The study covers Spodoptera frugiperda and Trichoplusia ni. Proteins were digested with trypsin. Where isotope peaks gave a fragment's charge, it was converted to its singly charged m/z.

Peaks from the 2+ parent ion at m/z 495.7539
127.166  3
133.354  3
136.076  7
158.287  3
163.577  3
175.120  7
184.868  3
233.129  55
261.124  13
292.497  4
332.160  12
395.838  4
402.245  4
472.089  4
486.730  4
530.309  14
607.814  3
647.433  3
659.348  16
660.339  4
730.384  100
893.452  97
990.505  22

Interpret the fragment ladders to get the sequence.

Neutral precursor mass: 989.493 Da, from m/z 495.7539 at charge 2+.

Here is the y series, read from the C-terminus and starting from water plus a proton (19.018):
y1 175.120: +156.102 = R
y3 402.245: +227.125 = tentatively A + R, or L/I + N, or Q + V, order unknown
y4 530.309: +128.064 = Q
y5 659.348: +129.039 = E
y6 730.384: +71.036 = A
y7 893.452: +163.068 = Y
Beyond the last y ion, up to the whole peptide (MH+): 97.05 = P

b series | from N-terminus | start H+ (1.007):
b2 261.124: +260.117 = tentatively L/I + M(+15.99), or P + Y, order unknown
b3 332.160: +71.036 = A

The steps fix PYAEQ<gap 227.125>R, where a mass stands for residues that they leave open.

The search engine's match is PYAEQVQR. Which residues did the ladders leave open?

- VQ: calculated 227.127, observed 227.125
Its calculated mass is 989.493 Da, and the precursor gives 989.493.

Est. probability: 99%
Labelled peaks:
136.076	imm. Y
175.120	y1
233.129	a2
261.124	b2
332.160	b3
402.245	y3
530.309	y4
659.348	y5
730.384	y6
893.452	y7
990.505	precursor